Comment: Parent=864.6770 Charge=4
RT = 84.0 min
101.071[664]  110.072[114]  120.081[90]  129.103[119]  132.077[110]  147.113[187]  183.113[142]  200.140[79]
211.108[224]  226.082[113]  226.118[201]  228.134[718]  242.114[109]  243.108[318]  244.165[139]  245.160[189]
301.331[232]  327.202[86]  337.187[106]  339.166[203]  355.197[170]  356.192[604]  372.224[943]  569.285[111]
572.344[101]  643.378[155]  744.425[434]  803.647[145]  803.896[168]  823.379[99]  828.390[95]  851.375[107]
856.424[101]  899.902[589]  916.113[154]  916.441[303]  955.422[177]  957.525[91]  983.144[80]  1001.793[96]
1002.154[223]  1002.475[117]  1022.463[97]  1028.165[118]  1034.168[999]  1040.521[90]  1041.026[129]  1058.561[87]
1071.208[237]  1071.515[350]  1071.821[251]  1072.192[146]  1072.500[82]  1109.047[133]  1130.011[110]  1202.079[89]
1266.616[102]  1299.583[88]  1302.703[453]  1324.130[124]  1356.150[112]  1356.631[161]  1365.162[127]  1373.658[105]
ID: LNQPGSIVDEGEHSFGRQSDPFTNVTASLPQK, 0.90
Intensity explained: 63% | Bond coverage: 15 of 31 | Source protein: Rab11 family-interacting protein 2 (Rab11fip2, G3XA57) | Protein positions: 283-314 | Taxon: Mus musculus | Measured neutral mass: 3454.679 Da | Order not shown by the fragments: L1-N2, P4-I7, G11-E12, S14-D20, P21-T23, N24-V25, S28-L29, P30-Q31
Assigned peaks: y29+++ at 1034.168, y3 at 372.224, b2 at 228.134, imm. Q at 101.071, b3 at 356.192, y12 at 1302.703, y7 at 744.425, internal-NQ at 243.108, y25+++ iso1 at 916.441, b2-NH3 at 211.108, b3-NH3 at 339.166, internal-QP at 226.118, y1 at 147.113, y3-NH3 at 355.197, b25++ at 1356.631, y6 at 643.378, y25+++ at 916.113, y20++ at 1109.047, y19++ iso1 at 1041.026, y25-NH3++ at 1365.162, y24++ at 1324.130, y1-H2O at 129.103, imm. H at 110.072, internal-PGS at 242.114, y25++ at 1373.658, y23++ at 1266.616, y5 at 572.344, y9 at 957.525, y19++ at 1040.521, imm. F at 120.081, y22++ at 1202.079, a2 at 200.140

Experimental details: This one is from Mus musculus. Experimental condition: strain: C57BL/10J; extract: SDS lysate, MED FASP LysC and trypsin digest. Digestion enzyme: trypsin. For these measurements the instrument was Q Exactive HF and fragmentation was done by HCD.